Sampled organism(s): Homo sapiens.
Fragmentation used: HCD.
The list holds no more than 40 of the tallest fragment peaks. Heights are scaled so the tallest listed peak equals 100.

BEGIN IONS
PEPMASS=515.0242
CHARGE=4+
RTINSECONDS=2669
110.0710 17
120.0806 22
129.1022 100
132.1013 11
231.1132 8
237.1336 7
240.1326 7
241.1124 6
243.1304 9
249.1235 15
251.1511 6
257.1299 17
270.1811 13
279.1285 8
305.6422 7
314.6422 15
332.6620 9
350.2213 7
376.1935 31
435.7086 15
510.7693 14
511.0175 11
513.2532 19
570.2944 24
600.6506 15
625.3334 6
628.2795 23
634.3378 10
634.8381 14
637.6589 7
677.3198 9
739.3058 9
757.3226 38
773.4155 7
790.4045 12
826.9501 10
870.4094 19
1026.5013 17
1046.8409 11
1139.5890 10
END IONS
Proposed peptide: KEFGTNIKLGVIEDHSNR (prob. 99%)
Chemical formula: C89H145N27O29 | Calculated monoisotopic mass: 2056.0702 Da | Bond coverage: 11 of 17 | Order not shown by the fragments: K1-E2, G4-N6, G10-V11, S16-R18
Peak annotations:
mz,ion
376.1935,y3+
513.2532,y4+
257.1299,y4++
628.2795,y5+
314.6422,y5++
757.3226,y6+
870.4094,y7+
435.7086,y7++
1026.5013,y9+
1139.5890,y10+
570.2944,y10++
634.3378,y11++
826.9501,y15++
600.6506,y16+++
677.3198,b6+
790.4045,b7+
305.6422,y5-H2O++
739.3058,y6-H2O+
625.3334,y11-H2O++
240.1326,b2-H2O+
510.7693,p-NH3++++
270.1811,int LGV
110.0710,H immonium
120.0806,F immonium
511.0175,p-NH3++++ iso1
634.8381,y11++ iso1